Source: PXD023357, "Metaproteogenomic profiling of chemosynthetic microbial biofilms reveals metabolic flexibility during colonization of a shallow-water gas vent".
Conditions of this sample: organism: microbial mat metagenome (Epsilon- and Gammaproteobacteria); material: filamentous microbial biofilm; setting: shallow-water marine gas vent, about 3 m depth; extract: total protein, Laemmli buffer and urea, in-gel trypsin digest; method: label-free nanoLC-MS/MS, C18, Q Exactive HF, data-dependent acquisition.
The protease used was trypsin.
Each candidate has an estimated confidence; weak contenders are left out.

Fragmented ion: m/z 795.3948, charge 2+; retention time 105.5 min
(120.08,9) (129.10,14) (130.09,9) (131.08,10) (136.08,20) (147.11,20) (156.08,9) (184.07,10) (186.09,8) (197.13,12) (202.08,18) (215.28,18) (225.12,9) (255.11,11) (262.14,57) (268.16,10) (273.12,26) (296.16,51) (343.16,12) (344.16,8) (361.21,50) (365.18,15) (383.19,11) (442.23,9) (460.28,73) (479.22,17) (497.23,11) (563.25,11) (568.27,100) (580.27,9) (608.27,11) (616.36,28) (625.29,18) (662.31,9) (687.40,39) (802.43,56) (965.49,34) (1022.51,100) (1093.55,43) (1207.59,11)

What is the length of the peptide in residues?
Its length is 16 residues.

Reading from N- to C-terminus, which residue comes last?
Lysine (K).

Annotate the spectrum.
129.10,y1-H2O
130.09,y1-NH3
136.08,immonium Y
147.11,y1
184.07,internal SN-H2O
186.09,internal NA
197.13,a2
202.08,internal SN
225.12,b2
255.11,internal ASN-H2O
262.14,y2
268.16,a3
273.12,internal ASN
296.16,b3
343.16,internal DAGV
344.16,internal ASNA
361.21,y3
365.18,b4-H2O
383.19,b4
460.28,y4
479.22,b5-H2O
497.23,b5
568.27,b6
608.27,b7-NH3
616.36,y6
625.29,b7
687.40,y7
802.43,y8
965.49,y9
1022.51,y10
1093.55,y11
1207.59,y12

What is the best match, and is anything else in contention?
[-17.0265]-QIASNAGYDAGVVVDK
Confidence: 0.99

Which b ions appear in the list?
b2, b3, b4, b5, b6 and b7.

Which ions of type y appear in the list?
y1, y2, y3, y4, y6, y7, y8, y9, y10, y11 and y12.

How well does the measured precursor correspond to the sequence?
+1.1 ppm, based on a calculated m/z of 795.3939.